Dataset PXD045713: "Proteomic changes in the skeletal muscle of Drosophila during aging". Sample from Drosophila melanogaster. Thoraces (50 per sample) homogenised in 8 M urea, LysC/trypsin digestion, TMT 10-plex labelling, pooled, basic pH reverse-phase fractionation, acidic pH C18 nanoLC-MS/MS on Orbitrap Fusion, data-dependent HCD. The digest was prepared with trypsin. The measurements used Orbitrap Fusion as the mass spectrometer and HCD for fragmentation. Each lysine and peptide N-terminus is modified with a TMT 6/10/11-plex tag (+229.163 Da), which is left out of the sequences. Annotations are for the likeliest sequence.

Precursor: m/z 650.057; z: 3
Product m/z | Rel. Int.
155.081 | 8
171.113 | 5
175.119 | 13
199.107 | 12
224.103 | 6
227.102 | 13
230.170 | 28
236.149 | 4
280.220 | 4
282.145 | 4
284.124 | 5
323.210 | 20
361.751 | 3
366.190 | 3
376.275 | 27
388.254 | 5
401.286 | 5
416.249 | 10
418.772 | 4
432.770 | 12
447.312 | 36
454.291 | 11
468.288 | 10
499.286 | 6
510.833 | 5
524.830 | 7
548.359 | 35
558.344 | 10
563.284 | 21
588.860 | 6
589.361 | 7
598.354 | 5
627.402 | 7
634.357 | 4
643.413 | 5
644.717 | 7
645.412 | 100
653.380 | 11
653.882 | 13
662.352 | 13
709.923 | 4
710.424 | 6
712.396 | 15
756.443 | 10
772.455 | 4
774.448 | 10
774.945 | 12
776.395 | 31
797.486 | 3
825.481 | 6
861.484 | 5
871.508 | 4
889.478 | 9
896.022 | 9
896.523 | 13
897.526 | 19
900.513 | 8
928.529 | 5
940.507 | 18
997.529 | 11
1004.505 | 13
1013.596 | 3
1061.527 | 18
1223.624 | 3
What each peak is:
175.119 → y1
230.170 → cleaved tag
401.286 → y3
432.770 → b3^2
468.288 → b4^2
524.830 → b5^2
588.860 → b6^2
589.361 → b6^2 isotope
643.413 → y5
653.380 → b7^2
653.882 → b7^2 isotope
709.923 → b8^2
710.424 → b8^2 isotope
772.455 → y6
774.448 → b9^2
774.945 → b9^2 isotope
900.513 → y7
1013.596 → y8
Best match: KYNAIQELELIR (probable)
PTMs: only the fixed ones | Elemental formula: C83[13C]8H152N20[15N]2O24 | Calculated monoisotopic mass: 1947.1559 Da | Explained intensity: 22% | Bond coverage: 8 of 11 | Source protein: Cysteine protease (Atg4a, Q9VPW2) | Protein positions: 56-67 | Residues whose order the peaks leave open: K1-N3